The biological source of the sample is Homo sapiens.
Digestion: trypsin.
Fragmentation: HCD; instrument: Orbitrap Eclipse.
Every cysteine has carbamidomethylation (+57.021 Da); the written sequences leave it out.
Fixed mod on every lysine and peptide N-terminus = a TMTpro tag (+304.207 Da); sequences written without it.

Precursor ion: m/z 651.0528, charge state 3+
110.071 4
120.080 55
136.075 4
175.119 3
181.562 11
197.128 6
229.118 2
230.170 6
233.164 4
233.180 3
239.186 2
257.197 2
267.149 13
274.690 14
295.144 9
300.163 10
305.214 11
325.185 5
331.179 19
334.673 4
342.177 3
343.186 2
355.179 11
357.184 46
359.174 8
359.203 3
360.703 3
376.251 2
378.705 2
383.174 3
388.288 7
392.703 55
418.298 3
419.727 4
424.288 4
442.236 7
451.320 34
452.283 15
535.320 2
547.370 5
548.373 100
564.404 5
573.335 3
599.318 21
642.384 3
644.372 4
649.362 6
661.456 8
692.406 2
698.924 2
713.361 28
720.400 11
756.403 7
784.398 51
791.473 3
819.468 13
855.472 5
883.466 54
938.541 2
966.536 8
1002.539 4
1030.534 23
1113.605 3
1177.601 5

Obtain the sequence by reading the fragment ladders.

In neutral form, the 3+ precursor at m/z 651.0528 has a mass of 1950.137 Da.

y ions read from the C-terminal end; the starting point is water plus a proton (19.018):
y1 451.320: +432.302 = K(+304.21)
y2 548.373: +97.053 = P
y3 661.456: +113.083 = L/I
Subtract the last y ion from the whole peptide (MH+): 1289.69 = an unread stretch

In the b series, reading runs from the N-terminus and begins at a proton (1.007):
b1 452.283: +451.276 = F with the terminal +304.21
b2 599.318: +147.035 = M(+15.99)
b3 713.361: +114.043 = N
b4 784.398: +71.037 = A
b5 883.466: +99.068 = V
b6 1030.534: +147.068 = F
b7 1177.601: +147.067 = F

The complement of y 661.456 lies 113.09 from b 1177.601: L/I

The peptide that matches is FM[Oxidation]NAVFFLLPK, with a calculated mass of 1950.130 Da. The ladders do not distinguish L from I.

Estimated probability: 99%
Fragment matches:
120.08  immonium F
267.15  internal FF-CO
274.69  y2(2+)
295.14  internal FF
305.21  intact tag
424.29  a1
451.32  y1
452.28  b1
535.32  b2-CH4SO
548.37  y2
599.32  b2
649.36  b3-CH4SO
661.46  y3
713.36  b3
720.40  b4-CH4SO
756.40  a4
784.40  b4
819.47  b5-CH4SO
855.47  a5
883.47  b5
966.54  b6-CH4SO
1002.54  a6
1030.53  b6
1113.61  b7-CH4SO
1177.60  b7